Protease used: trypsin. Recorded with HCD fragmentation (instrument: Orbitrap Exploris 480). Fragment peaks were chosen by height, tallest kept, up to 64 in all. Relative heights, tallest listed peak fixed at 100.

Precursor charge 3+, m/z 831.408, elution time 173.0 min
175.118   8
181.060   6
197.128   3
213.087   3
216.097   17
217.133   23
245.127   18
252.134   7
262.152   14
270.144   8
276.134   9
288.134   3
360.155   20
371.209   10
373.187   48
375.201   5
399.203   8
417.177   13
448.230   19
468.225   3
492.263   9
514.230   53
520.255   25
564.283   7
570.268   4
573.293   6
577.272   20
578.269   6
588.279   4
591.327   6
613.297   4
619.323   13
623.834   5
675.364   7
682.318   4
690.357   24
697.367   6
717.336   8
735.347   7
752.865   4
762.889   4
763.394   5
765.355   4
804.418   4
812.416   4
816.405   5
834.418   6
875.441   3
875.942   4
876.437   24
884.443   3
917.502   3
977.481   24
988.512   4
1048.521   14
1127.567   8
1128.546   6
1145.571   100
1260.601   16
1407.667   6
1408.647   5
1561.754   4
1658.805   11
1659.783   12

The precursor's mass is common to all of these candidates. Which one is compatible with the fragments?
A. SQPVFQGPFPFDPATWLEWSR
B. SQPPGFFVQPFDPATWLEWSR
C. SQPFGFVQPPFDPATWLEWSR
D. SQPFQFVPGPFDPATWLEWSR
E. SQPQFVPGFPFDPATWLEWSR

Answer: D

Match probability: 0.99
Peak identities: 1145.571 y9, 514.230 PGPFD internal, 373.187 QPF internal, 520.255 PFQF internal, 977.481 y7, 690.357 y5, 876.437 y6, 360.155 PFD internal, 577.272 y4, 448.230 y3, 245.127 y2-17, 216.097 b2, 1260.601 y10, 1048.521 y8, 262.152 y2, 417.177 GPFD internal, 619.323 PFQFV internal, 1658.805 y14, 276.134 FQ internal, 717.336 b6-18, 175.118 y1, 399.203 PGPF internal, 1127.567 y9-18, 270.144 PAT internal, 564.283 y9-18^2, 735.347 b6, 252.134 PGP internal, 1407.667 y11, 834.418 b7, 1128.546 y9-17, 573.293 y9^2, 375.201 QFV internal, 816.405 b7-18, 1561.754 y13, 752.865 y12^2, 588.279 b5, 570.268 b5-18, 288.134 TW internal, 213.087 DP internal, 197.128 VP internal